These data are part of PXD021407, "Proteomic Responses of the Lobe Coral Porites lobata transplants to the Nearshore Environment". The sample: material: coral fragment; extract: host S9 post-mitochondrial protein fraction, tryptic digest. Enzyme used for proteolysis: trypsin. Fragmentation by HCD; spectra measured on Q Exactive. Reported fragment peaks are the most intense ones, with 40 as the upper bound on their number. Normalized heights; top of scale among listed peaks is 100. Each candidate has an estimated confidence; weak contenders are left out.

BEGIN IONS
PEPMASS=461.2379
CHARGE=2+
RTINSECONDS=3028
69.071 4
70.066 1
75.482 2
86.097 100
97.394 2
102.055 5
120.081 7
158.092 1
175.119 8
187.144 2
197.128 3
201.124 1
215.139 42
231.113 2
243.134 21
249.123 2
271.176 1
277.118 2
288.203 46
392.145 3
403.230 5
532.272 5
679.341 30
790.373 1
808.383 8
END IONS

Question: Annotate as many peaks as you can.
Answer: 175.119 = y1 +R, 288.203 = y2 +I, 403.230 = y3 +D, 532.272 = y4 +E, 679.341 = y5 +F, 808.383 = y6 +E, 243.134 = b2 +IE, 158.092 = y1-NH3, 271.176 = y2-NH3, 790.373 = y6-H2O, 215.139 = a2, 249.123 = internal-EF-CO, 277.118 = internal-EF, 392.145 = internal-FED, 86.097 = immonium L/I, 102.055 = immonium E, 120.081 = immonium F

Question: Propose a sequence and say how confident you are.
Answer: IEFEDIR - almost certain

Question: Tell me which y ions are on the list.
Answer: y1, y2, y3, y4, y5 and y6.

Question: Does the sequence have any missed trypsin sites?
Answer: There are none.

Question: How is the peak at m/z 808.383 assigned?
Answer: The peak at m/z 808.383 is assigned to y6, which represents the last 6 residues (EFEDIR), charge 1+.